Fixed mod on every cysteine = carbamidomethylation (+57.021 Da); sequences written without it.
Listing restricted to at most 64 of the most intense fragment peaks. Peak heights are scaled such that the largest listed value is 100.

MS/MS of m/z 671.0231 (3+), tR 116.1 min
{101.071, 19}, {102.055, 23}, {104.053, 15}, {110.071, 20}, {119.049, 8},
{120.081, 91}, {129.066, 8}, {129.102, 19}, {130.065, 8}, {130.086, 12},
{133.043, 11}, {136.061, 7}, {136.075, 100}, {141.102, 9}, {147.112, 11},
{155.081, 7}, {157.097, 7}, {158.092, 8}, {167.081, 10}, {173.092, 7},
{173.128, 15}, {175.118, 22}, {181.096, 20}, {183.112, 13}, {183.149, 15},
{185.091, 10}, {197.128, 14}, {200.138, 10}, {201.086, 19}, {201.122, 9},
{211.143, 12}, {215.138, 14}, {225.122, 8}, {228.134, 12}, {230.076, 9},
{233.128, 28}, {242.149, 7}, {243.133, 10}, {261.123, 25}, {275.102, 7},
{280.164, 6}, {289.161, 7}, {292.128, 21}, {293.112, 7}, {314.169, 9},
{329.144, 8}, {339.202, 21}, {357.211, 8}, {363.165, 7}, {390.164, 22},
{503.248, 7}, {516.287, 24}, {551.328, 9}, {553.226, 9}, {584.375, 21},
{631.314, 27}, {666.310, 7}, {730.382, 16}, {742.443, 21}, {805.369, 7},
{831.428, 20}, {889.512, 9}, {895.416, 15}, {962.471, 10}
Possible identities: {"YPYELTQINFASPLQVK": "99%"}
Precursor error: +0.6 ppm | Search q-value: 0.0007 | Order taken from the database: Y1-P2, Y3-E4, T6-Q7, I8-N9, A11-S12, P13-V16
Peak annotations: 147.112 y1+, 584.375 y5+, 742.443 y7+, 889.512 y8+, 261.123 b2+, 553.226 b4+, 666.310 b5+, 895.416 b7+, 129.102 y1-H2O+, 130.086 y1-NH3+, 357.211 y3-NH3+, 233.128 a2+, 339.202 int PLQ, 390.164 int PYE, 503.248 int PYEL, 101.071 imm(Q), 102.055 imm(E), 120.081 imm(F), 136.075 imm(Y)

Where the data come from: Taxonomy: Brugia malayi. Sample conditions: material: microfilariae; time: microfilariae; treatment: PNGase F deglycosylation in 18O water; extract: total tryptic peptides (no enrichment). The sample was digested using trypsin. The mass spectrometer used was Q Exactive, with HCD as the fragmentation method.